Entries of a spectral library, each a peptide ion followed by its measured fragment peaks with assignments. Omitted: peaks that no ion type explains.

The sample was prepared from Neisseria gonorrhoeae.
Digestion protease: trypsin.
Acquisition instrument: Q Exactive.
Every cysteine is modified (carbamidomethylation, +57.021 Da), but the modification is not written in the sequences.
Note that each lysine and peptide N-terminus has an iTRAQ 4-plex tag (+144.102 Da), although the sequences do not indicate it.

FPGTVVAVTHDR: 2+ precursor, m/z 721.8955
145.109 17 whole tag
175.119 8 y1
256.129 4 internal PGT
264.184 7 a1
292.179 10 b1
355.198 4 internal PGTV
410.177 2 y3-NH3
427.207 2 y3
454.267 3 internal PGTVV
511.227 3 y4-NH3
525.307 4 internal PGTVVA
528.252 2 y4
698.359 9 y6
797.427 10 y7
896.495 6 y8
997.542 5 y9
1054.570 10 y10
1133.609 3 y11-H2O
1134.598 6 y11-NH3
1151.619 100 y11
Estimated confidence: confident, 99%

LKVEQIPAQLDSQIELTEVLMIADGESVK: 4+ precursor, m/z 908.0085
291.215 31 y1
297.155 8 internal PAQ
390.283 12 y2
477.316 19 y3
525.266 10 internal PAQLD
663.379 34 y5
758.503 10 b4
778.405 30 y6
849.442 39 y7
886.561 53 b5
962.527 21 y8
971.650 11 a6
999.644 100 b6
1093.569 21 y9
1167.732 17 b8
1206.651 12 y10
1295.795 37 b9
1408.885 21 b10
1523.917 34 b11
1592.924 8 b12-H2O
1610.938 20 b12
1711.002 6 a13
1720.984 31 b13-H2O
1738.993 60 b13
1852.079 50 b14
1981.120 65 b15
2094.206 19 b16
2177.234 34 b17-H2O
2195.243 13 b17
2306.296 16 b18-H2O
2324.293 19 b18
2423.364 11 b19
Estimated confidence: confident, 99%

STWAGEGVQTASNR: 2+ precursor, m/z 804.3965
145.109 14 whole tag
175.119 12 y1
204.146 14 a1
232.141 22 b1
305.193 6 a2
333.188 23 b2
376.194 6 y3
491.273 35 a3
519.269 22 b3
548.278 10 y5
590.306 22 b4
647.322 9 b5
676.337 15 y6
776.367 13 b6
832.426 42 y8
932.454 6 b8
961.472 10 y9
1018.491 100 y10
1089.528 94 y11
1275.607 45 y12
1376.651 42 y13
Estimated confidence: confident, 99%

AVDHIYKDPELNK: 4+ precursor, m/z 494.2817
110.072 43 H immonium
136.076 9 Y immonium
145.109 32 whole tag
188.152 8 a1
216.147 13 b1
291.215 41 y1
315.215 11 b2
388.230 30 y2-NH3
405.260 27 y2
430.242 100 b3
518.344 24 y3
539.306 39 a4
549.287 12 b4-H2O
551.295 45 internal YKD
567.301 65 b4
664.378 20 internal IYKD
744.438 44 y5
1115.646 7 b7
1230.672 35 b8
1294.725 25 y8
Estimated confidence: confident, 99%

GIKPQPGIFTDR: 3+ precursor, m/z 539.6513
120.081 11 F immonium
145.109 17 whole tag
155.082 10 internal PG
158.093 6 y1-NH3
174.136 12 a1
175.119 38 y1
202.130 25 b1
268.166 9 internal PGI
273.120 6 y2-NH3
287.219 16 a2
315.214 15 b2
370.257 6 internal KP
521.236 6 y4-NH3
559.418 33 a3
587.410 58 b3
651.345 8 y5
708.367 28 y6
784.524 54 a5
788.399 9 y7-NH3
805.420 81 y7
812.522 100 b5
916.450 15 y8-NH3
1030.534 40 y9
1616.938 39 parent
Estimated confidence: confident, 99%